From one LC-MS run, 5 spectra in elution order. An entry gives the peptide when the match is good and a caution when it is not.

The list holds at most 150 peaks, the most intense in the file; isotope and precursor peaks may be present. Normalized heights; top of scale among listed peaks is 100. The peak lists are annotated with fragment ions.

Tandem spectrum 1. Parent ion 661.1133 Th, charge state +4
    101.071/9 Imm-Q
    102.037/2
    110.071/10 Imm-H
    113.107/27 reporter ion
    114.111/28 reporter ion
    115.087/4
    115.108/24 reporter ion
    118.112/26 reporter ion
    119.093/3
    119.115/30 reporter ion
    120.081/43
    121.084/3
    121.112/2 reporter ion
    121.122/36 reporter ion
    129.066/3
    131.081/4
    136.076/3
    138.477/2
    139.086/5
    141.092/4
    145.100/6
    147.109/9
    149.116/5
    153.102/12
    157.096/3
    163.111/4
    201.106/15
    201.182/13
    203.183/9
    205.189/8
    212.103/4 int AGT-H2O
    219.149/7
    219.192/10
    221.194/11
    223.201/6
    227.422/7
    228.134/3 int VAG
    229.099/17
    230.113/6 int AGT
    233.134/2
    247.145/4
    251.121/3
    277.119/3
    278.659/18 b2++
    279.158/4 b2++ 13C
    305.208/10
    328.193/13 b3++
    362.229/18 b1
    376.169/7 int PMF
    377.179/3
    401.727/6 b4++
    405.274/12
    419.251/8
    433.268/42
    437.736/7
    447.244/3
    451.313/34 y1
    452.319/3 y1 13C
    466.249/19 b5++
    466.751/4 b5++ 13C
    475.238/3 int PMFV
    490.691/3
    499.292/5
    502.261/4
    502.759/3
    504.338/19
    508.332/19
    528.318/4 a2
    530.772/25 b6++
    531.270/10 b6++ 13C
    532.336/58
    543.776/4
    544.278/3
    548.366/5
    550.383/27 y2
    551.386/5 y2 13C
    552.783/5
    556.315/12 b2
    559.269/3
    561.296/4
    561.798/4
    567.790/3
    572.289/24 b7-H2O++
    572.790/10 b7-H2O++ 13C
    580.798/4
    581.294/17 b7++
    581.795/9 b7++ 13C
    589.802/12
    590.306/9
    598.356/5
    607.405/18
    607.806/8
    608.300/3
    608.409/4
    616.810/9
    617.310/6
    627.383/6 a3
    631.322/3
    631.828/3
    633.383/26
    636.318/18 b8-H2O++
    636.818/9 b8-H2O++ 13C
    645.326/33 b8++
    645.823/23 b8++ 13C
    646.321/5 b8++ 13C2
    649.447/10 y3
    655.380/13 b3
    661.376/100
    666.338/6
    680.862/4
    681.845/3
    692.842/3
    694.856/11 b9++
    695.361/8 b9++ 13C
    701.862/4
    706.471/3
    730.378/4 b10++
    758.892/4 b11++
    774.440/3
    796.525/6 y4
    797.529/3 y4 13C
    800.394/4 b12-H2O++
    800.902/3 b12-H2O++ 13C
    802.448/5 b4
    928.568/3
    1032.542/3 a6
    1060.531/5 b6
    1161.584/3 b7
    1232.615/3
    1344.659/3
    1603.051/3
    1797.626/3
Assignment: [iTRAQ8plex]-GH[Carbamidomethyl]VFEETQVAGTPMFVVK[iTRAQ8plex] (70%)

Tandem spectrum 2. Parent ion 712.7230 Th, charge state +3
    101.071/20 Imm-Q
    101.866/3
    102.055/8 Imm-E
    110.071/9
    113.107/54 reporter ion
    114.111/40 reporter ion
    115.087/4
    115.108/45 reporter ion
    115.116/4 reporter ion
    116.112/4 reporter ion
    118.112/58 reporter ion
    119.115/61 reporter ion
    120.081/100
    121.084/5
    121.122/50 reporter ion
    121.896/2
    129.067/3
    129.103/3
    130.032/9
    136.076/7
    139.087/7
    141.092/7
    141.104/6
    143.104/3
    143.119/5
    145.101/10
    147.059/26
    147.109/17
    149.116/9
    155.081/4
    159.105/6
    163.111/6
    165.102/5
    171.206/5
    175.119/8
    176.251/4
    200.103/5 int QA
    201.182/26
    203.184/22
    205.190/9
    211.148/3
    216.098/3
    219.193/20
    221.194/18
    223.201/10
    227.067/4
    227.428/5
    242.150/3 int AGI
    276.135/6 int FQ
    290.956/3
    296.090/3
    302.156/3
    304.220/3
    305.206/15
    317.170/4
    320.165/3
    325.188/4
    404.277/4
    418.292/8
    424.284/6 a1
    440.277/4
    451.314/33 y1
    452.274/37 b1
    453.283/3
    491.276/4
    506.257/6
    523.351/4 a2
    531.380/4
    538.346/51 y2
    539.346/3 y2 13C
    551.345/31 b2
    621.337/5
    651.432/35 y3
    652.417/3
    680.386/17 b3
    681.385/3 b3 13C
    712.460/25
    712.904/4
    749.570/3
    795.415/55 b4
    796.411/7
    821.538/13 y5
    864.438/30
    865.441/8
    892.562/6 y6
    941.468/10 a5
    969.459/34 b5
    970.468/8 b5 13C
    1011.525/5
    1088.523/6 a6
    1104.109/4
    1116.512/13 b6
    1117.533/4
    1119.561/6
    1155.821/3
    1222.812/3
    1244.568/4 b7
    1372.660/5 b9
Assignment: [iTRAQ8plex]-FVEDC[Propionamide]FQAGIISK[iTRAQ8plex] (90%)

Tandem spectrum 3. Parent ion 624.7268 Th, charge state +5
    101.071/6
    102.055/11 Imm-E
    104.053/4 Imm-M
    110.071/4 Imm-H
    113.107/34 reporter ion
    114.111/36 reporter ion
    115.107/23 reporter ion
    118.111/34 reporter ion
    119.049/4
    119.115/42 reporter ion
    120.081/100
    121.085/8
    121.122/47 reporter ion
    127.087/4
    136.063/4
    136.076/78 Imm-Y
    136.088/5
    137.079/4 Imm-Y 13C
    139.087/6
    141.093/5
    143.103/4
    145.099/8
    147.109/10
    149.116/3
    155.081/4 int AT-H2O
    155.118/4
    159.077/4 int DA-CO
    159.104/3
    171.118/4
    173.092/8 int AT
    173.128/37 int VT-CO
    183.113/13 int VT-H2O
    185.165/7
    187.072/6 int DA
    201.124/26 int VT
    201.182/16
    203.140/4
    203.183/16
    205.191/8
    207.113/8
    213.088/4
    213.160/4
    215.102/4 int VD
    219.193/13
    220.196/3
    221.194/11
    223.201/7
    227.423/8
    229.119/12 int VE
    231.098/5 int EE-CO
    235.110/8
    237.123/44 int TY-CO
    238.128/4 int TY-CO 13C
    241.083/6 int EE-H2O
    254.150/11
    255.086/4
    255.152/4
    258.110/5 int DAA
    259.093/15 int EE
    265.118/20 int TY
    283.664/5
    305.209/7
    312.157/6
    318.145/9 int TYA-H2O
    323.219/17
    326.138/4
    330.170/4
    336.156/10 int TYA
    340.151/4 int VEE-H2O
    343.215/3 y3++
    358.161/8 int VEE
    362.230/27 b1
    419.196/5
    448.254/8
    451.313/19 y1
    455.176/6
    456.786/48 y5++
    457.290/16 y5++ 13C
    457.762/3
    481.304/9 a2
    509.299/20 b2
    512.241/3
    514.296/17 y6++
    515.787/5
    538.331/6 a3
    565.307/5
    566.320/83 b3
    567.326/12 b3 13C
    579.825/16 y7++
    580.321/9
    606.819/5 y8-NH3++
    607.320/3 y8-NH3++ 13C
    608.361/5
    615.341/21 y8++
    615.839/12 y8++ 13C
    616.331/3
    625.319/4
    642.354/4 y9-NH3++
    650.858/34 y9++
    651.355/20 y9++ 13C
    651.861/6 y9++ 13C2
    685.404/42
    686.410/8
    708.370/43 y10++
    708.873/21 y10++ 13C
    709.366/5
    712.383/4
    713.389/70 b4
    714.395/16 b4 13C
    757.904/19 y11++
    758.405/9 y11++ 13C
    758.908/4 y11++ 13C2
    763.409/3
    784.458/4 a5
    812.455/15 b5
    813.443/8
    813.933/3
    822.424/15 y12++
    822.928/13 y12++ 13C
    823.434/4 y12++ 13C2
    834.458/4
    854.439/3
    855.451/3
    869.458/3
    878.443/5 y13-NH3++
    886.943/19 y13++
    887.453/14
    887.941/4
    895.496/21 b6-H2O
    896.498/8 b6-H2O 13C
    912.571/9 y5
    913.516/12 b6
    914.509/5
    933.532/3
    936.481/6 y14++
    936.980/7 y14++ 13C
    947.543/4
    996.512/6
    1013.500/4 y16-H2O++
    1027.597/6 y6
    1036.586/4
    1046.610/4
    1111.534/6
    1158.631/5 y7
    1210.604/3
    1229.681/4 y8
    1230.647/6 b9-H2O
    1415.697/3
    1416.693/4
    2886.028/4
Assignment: [iTRAQ8plex]-GFGFVTYATVEEVDAAMN[Deamidated]ARPHK[iTRAQ8plex] (99%)

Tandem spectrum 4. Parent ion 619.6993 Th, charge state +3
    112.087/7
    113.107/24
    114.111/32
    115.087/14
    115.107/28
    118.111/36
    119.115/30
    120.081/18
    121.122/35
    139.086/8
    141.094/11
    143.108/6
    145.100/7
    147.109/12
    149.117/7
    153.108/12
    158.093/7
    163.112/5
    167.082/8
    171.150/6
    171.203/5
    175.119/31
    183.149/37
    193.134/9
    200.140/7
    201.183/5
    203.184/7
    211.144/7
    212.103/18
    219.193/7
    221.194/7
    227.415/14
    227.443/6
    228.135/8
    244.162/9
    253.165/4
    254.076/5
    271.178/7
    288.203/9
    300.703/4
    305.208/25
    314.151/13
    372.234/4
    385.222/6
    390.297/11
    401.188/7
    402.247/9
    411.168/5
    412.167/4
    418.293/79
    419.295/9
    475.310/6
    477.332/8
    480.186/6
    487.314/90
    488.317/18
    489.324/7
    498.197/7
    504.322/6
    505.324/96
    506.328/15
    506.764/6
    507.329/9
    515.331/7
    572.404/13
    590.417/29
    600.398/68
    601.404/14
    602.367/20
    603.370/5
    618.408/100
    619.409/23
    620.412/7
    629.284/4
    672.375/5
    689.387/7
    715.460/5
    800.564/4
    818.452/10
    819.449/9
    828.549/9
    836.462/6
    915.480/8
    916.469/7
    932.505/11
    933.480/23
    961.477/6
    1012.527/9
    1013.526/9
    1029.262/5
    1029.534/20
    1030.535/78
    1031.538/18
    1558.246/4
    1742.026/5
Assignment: no peptide assigned

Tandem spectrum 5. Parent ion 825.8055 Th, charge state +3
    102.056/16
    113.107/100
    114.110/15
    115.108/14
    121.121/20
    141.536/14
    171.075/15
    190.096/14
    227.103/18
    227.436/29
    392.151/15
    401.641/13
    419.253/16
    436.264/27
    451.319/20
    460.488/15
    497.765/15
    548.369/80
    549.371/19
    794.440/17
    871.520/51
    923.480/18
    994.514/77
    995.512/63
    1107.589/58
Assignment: unassigned

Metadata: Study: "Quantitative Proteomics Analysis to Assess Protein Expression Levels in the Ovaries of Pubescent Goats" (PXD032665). Sample origin: Capra hircus. Experimental condition: strain: Anhui white goat; material: ovary; itraq mix: prepubertal and pubertal ovaries. Digested with trypsin. The spectra were recorded on Q Exactive HF.